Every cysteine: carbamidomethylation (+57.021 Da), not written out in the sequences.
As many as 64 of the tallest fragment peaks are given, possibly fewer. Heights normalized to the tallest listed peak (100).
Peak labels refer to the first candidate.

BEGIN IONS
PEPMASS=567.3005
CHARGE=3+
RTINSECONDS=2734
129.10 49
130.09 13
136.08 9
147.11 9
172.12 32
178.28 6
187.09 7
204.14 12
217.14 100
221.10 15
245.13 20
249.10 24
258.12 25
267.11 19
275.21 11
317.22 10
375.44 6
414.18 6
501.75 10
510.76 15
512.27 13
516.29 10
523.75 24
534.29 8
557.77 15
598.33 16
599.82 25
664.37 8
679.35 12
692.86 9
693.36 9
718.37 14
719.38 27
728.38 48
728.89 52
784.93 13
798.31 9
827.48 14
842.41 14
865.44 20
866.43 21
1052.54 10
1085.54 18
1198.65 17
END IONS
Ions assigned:
ion	m/z
y(1) +K	147.11
y(2) +K	275.21
y(5) +HGE	598.33
y(7) +TK	827.48
y(9) +EE	1085.54
y(10) +L	1198.65
y(10) 2+	599.82
y(11) 2+ +W	692.86
y(12) 2+ +A	728.38
y(13) 2+ +I	784.93
b(2) +MI	245.13
y(1)-H2O	129.10
y(1)-NH3	130.09
y(9)-H2O 2+	534.29
y(12)-H2O 2+	719.38
a(2)	217.14
AW internal	258.12
y(12) 2+ iso1	728.89
Assignment: MIAWLEETKHGEKK (0.99)
Calculated monoisotopic mass: 1698.8763 Da
Error: +2.0 ppm
Protein: Leucine--tRNA ligase (leuS, A0ABM5M0D6)
Protein's organism: Bacillus atrophaeus
Measured neutral mass: 1698.880 Da
Residues whose order the peaks leave open: T8-K9, H10-E12

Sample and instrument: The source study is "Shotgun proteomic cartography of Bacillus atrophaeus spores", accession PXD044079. Material from Bacillus atrophaeus ATCC 9372 was analysed. Conditions of this sample: strain: ATCC 9372; material: spores; extract: SDS-PAGE single band, trypsin digest. Digestion of the proteins employed trypsin. The instrument in this experiment was Q Exactive HF.